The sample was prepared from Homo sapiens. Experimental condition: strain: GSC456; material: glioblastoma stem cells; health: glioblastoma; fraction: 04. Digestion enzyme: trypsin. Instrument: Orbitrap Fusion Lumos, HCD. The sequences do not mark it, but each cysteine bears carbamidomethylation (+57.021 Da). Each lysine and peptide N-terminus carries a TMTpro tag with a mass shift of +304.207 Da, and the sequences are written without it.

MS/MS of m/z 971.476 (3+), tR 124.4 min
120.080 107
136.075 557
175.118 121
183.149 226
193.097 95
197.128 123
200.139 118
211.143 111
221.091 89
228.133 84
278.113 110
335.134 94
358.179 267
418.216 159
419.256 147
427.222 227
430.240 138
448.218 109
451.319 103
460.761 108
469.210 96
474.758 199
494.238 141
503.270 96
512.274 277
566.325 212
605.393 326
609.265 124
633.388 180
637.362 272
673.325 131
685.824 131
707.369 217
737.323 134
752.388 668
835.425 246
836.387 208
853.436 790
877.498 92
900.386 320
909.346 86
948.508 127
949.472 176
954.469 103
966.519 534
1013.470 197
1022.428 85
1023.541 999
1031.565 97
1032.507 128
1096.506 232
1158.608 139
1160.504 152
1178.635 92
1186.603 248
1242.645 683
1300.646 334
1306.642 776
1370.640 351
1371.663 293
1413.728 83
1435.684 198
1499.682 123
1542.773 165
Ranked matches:
1) NFADTLGYNIEPIM(ox)LYQDM(ox)TAR [99%]
Mods: oxidation on M14 and oxidation on M19
Cleavages seen: 18 of 21
Protein: von Willebrand factor A domain-containing protein 8 (VWA8, A3KMH1)
Location: 459-480
Residues whose order the peaks leave open: P12-I13, M19-A21
Peak labels: 120.080 = immonium F; 136.075 = immonium Y; 175.118 = y1; 183.149 = int PI-CO; 193.097 = int GY-CO; 200.139 = int NI-CO; 211.143 = int PI; 221.091 = int GY; 228.133 = int NI; 278.113 = int YN; 335.134 = int GYN; 358.179 = int PIM(ox); 419.256 = b1; 430.240 = y4-CH4SO; 448.218 = int LGYN; 494.238 = y4; 566.325 = b2; 609.265 = y5; 637.362 = b3; 673.325 = y6-CH4SO; 685.824 = y11^2+; 737.323 = y6; 752.388 = b4; 835.425 = b5-H2O; 836.387 = y7-CH4SO; 853.436 = b5; 900.386 = y7; 948.508 = b6-H2O; 949.472 = y8-CH4SO; 966.519 = b6; 1013.470 = y8; 1023.541 = b7; 1096.506 = y9-CH4SO; 1158.608 = a8; 1160.504 = y9; 1186.603 = b8; 1300.646 = b9; 1306.642 = y11-CH4SO; 1370.640 = y11; 1413.728 = b10; 1435.684 = y12-CH4SO; 1499.682 = y12; 1542.773 = b11